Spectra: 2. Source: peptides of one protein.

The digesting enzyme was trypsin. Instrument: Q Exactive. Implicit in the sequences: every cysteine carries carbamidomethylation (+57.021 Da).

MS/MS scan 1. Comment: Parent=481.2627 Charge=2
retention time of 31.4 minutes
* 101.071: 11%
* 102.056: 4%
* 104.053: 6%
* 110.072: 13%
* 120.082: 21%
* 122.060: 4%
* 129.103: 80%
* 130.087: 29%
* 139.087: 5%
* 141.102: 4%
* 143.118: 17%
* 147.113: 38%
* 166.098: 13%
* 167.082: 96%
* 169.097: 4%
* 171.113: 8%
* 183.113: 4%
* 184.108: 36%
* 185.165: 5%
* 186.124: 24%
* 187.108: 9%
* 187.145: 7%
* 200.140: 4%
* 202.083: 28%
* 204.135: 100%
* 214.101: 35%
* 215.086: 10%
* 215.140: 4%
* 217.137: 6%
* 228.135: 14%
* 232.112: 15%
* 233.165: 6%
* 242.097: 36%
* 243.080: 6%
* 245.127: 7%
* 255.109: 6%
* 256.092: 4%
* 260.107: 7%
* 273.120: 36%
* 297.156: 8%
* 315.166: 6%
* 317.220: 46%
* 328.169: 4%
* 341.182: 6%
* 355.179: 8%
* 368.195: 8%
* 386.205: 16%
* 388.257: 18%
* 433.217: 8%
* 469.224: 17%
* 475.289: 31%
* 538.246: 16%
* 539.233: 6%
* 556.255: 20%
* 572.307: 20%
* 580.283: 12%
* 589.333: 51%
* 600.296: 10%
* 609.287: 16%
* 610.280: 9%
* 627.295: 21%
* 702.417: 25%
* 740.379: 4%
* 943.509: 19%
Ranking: {"QMINSALGK": "firm"}
Assignments:
m/z 147.113: y1
m/z 204.135: y2
m/z 317.220: y3
m/z 388.257: y4
m/z 475.289: y5
m/z 589.333: y6
m/z 702.417: y7
m/z 260.107: b2
m/z 129.103: y1-H2O
m/z 130.087: y1-NH3
m/z 186.124: y2-H2O
m/z 187.108: y2-NH3
m/z 572.307: y6-NH3
m/z 242.097: b2-H2O
m/z 243.080: b2-NH3
m/z 355.179: b3-H2O
m/z 469.224: b4-H2O
m/z 556.255: b5-H2O
m/z 627.295: b6-H2O
m/z 740.379: b7-H2O
m/z 101.071: a1
m/z 232.112: a2
m/z 143.118: internal LG-CO
m/z 171.113: internal LG
m/z 200.140: internal IN-CO
m/z 202.083: internal NS
m/z 228.135: internal IN
m/z 255.109: internal NSA-H2O
m/z 273.120: internal NSA
m/z 297.156: internal INS-H2O
m/z 315.166: internal INS
m/z 386.205: internal INSA
m/z 104.053: immonium M

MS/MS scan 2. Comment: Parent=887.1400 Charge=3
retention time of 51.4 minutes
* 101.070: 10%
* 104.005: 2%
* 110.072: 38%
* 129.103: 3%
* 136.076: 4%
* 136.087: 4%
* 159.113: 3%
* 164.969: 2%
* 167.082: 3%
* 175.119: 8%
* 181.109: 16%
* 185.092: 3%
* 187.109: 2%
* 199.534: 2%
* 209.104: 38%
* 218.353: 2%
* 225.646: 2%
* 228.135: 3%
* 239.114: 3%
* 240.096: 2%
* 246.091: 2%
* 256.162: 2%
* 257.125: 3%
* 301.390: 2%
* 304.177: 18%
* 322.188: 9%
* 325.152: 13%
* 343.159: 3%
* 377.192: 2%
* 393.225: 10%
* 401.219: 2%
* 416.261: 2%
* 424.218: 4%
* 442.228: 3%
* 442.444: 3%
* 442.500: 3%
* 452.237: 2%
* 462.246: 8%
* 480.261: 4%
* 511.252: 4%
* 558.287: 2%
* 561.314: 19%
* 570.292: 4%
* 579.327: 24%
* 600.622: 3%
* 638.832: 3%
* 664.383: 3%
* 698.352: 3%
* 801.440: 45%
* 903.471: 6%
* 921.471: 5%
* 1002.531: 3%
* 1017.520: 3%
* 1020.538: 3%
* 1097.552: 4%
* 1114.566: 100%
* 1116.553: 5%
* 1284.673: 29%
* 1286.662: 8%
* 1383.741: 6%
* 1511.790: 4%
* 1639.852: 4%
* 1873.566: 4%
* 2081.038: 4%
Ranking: {"HALASVPSASVQQVGLPTDHTFQIR": "firm"}
Assignments:
m/z 175.119: y1
m/z 416.261: y3
m/z 664.383: y5
m/z 801.440: y6
m/z 401.219: y6 2+
m/z 1017.520: y8
m/z 1114.566: y9
m/z 1284.673: y11
m/z 1383.741: y12
m/z 1511.790: y13
m/z 1639.852: y14
m/z 2081.038: y19
m/z 209.104: b2
m/z 322.188: b3
m/z 393.225: b4
m/z 480.261: b5
m/z 579.327: b6
m/z 921.471: b10
m/z 1020.538: b11
m/z 638.832: b13 2+
m/z 1097.552: y9-NH3
m/z 304.177: b3-H2O
m/z 462.246: b5-H2O
m/z 561.314: b6-H2O
m/z 903.471: b10-H2O
m/z 452.237: b10-H2O 2+
m/z 1002.531: b11-H2O
m/z 181.109: a2
m/z 159.113: internal SV-CO
m/z 167.082: internal PS-H2O
m/z 185.092: internal PS
m/z 187.109: internal SV
m/z 228.135: internal VQ
m/z 239.114: internal HT
m/z 257.125: internal QQ
m/z 442.228: internal PSASV
m/z 570.292: internal PSASVQ
m/z 101.070: immonium Q
m/z 110.072: immonium H

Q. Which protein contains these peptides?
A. Protein-export membrane protein SecF (secF, A0A0B7GZZ2, Treponema phagedenis).

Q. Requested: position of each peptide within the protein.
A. HALASVPSASVQQVGLPTDHTFQIR (159-183), QMINSALGK (199-207).

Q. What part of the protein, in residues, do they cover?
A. 8%, that is 34 of 410 residues.